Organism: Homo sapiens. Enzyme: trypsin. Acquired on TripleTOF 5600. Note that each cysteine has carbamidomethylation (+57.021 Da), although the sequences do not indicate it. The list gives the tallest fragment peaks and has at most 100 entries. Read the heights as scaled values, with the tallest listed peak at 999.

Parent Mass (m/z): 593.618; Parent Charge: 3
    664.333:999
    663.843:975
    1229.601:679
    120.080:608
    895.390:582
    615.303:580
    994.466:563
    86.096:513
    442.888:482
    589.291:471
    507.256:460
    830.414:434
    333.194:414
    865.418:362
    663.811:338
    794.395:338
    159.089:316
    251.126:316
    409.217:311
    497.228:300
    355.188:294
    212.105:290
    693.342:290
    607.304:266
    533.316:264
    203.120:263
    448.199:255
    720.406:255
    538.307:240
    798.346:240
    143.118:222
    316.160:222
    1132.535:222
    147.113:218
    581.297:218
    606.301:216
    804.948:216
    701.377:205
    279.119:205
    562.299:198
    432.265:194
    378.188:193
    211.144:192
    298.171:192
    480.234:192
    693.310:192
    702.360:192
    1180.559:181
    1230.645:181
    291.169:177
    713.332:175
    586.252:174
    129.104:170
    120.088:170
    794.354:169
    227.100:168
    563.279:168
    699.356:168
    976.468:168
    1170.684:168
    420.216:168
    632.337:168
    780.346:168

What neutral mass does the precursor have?
1777.832 Da = 3 × (m/z − 1.00728).

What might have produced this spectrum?
EPSLATWEATWSEGSK
How sure: firm
Close rivals: none in contention

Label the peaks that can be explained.
immonium L/I at 86.096, y1-H2O at 129.104, y1 at 147.113, immonium W at 159.089, b2 at 227.100, y3 at 291.169, b4-H2O at 409.217, y4 at 420.216, b6-H2O at 581.297, y6 at 693.310, y7 at 794.354, y8 at 865.418, y9 at 994.466, y10 at 1180.559

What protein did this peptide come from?
LIM domain only protein 7 (LMO7, Q8WWI1), residues 1293 to 1308.